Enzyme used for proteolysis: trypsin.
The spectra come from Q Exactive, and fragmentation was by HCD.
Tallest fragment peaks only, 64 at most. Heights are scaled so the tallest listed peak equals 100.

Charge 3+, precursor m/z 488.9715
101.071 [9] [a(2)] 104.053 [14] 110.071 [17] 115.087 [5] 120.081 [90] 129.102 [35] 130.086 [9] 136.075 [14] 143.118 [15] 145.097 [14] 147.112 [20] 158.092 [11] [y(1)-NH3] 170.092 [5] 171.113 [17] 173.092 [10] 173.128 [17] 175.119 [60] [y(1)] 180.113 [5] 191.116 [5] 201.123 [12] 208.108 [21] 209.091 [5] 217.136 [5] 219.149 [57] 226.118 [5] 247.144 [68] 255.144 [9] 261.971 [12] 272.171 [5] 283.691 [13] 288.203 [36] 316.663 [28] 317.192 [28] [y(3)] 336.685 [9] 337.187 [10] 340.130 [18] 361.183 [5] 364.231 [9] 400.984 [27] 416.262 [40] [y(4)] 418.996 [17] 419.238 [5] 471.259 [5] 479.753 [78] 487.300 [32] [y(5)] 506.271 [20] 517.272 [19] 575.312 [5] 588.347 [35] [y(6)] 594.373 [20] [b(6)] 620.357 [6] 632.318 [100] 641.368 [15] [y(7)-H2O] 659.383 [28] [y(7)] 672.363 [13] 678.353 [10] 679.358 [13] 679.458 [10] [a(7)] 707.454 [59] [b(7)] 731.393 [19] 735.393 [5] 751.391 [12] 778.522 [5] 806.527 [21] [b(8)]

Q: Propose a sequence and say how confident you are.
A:
- AGVRPILVATAVAAR (99%)

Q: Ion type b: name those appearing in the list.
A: b6, b7 and b8.